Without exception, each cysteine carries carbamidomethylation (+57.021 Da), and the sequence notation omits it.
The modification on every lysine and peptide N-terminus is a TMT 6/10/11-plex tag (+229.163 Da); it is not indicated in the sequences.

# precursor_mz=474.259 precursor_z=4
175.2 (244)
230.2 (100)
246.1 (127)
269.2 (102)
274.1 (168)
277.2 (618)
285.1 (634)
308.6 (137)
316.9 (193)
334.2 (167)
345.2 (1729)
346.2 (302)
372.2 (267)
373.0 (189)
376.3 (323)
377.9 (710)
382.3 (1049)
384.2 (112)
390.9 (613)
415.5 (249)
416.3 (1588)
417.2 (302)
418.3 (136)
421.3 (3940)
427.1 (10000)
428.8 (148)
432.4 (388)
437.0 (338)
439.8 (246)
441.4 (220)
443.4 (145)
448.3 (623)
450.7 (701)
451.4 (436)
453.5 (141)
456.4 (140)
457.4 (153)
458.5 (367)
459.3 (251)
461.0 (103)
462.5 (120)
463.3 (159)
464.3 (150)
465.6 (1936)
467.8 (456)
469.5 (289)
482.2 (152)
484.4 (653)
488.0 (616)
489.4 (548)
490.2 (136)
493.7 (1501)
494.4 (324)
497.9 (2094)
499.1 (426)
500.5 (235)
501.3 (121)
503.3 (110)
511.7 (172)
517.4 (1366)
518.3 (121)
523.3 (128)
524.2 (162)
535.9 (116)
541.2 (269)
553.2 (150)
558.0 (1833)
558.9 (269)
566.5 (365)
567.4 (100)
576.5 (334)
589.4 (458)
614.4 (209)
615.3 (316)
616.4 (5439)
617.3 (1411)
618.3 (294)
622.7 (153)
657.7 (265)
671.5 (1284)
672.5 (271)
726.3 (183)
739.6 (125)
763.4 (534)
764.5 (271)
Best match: ISADFHVDLNHAAVR
Posterior probability: 99%
Lower-ranked matches: nothing close
Explained intensity: 61% | Order taken from the database: I1-A3, L9-N10, A13-V14
Peaks accounted for: 175.2 y_1 | 345.2 y_3 | 382.3 b_5^2+ or y_7-17^2+ | 416.3 y_4 | 417.2 y_4 isotope | 427.1 y_11^3+ | 448.3 y_8^2+ | 465.6 y_12^3+ | 493.7 b_11^3+ | 497.9 y_9^2+ | 517.4 b_12^3+ | 558.0 b_8^2+ | 566.5 y_10^2+ | 616.4 b_4 | 617.3 b_4 isotope | 671.5 b_10^2+ | 763.4 b_5 | 764.5 b_5 isotope

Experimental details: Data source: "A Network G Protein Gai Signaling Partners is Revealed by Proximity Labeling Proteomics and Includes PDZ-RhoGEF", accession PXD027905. Origin (species): Homo sapiens. The enzyme used for digestion was trypsin. Fragmentation: CID; instrument: Orbitrap Fusion. Fragment tolerance: 0.5 m/z.